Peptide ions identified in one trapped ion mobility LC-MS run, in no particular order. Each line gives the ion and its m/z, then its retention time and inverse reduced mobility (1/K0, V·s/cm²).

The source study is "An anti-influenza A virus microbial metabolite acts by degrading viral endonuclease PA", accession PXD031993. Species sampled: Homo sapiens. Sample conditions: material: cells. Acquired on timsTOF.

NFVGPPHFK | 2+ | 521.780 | 30.7 min | 0.872
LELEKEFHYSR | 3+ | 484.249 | 31.8 min | 0.819
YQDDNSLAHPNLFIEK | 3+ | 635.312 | 48.4 min | 0.950
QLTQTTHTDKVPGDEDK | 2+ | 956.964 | 9.0 min | 1.139
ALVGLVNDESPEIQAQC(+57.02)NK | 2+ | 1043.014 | 49.3 min | 1.199
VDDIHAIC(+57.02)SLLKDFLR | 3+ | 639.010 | 87.4 min | 0.917
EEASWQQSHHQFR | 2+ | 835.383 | 12.2 min | 1.049
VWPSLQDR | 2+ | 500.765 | 39.0 min | 0.842
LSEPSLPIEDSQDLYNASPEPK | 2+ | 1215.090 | 62.7 min | 1.309
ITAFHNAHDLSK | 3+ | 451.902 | 13.2 min | 0.773
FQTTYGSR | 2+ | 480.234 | 14.1 min | 0.826
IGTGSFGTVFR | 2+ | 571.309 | 50.7 min | 0.895
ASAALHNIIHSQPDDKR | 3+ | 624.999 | 15.0 min | 0.894
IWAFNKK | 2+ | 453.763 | 25.5 min | 0.822
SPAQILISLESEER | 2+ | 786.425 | 71.5 min | 1.050
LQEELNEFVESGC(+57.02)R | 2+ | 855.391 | 48.7 min | 1.099
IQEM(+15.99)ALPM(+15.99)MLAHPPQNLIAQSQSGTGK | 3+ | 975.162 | 61.0 min | 1.044
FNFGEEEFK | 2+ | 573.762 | 48.2 min | 0.910
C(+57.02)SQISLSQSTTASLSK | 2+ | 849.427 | 33.8 min | 1.109
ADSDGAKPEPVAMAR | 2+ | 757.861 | 15.9 min | 1.024
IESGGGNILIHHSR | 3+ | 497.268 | 15.8 min | 0.817
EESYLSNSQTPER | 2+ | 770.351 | 19.5 min | 1.000
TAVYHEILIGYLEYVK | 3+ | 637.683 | 77.7 min | 0.910
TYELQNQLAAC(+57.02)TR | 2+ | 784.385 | 37.3 min | 1.043
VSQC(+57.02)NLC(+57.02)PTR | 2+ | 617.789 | 14.1 min | 0.904
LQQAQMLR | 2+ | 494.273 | 20.4 min | 0.847
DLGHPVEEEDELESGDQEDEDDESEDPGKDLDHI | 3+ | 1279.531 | 50.0 min | 1.127
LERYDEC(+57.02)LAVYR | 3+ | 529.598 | 36.5 min | 0.821
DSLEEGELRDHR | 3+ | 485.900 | 13.9 min | 0.766
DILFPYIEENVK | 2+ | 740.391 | 77.8 min | 1.023
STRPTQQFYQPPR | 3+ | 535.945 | 20.9 min | 0.840
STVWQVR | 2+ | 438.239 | 28.9 min | 0.785
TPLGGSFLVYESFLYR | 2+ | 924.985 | 86.2 min | 1.144
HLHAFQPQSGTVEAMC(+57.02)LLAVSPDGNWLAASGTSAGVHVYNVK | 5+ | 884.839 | 77.3 min | 1.148
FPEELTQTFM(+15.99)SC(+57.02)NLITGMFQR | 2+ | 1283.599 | 85.7 min | 1.311
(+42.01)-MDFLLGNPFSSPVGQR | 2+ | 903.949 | 89.9 min | 1.153
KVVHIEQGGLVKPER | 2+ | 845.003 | 14.7 min | 1.111
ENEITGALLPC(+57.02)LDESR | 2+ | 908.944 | 67.3 min | 1.107
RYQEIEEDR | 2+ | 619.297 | 9.2 min | 0.934
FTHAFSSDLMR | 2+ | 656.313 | 36.1 min | 0.985
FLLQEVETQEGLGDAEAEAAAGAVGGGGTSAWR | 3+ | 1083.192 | 79.7 min | 1.274
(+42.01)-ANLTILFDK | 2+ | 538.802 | 58.8 min | 0.880
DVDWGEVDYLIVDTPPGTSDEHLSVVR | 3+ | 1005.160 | 81.3 min | 1.035
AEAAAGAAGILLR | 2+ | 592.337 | 47.9 min | 0.937
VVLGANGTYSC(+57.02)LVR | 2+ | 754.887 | 51.3 min | 1.035
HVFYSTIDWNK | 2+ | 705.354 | 43.2 min | 1.004
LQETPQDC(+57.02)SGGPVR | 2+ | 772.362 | 15.9 min | 1.007
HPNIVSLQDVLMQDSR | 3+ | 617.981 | 63.1 min | 0.875
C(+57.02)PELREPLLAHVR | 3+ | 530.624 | 34.5 min | 0.835
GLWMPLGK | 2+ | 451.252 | 60.2 min | 0.796
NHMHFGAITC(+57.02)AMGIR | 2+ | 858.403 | 42.7 min | 1.099
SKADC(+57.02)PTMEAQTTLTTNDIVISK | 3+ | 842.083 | 47.0 min | 0.980
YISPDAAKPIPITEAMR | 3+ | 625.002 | 49.3 min | 0.868
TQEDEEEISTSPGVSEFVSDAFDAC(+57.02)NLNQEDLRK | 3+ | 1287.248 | 75.4 min | 1.160
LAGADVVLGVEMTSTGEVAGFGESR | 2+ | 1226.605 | 79.0 min | 1.324
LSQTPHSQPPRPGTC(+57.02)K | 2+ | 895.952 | 7.6 min | 1.094
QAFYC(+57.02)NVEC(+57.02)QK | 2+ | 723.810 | 26.5 min | 0.993
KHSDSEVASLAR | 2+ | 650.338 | 9.5 min | 0.964
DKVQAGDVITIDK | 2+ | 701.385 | 30.4 min | 0.987
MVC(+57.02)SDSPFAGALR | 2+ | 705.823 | 48.2 min | 0.980
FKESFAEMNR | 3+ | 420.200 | 24.5 min | 0.770
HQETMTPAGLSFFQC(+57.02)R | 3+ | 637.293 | 57.8 min | 0.823
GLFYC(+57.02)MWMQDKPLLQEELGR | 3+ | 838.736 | 81.5 min | 0.972
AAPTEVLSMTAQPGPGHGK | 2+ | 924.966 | 36.5 min | 1.162
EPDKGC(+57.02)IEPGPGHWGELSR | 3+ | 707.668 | 33.8 min | 0.900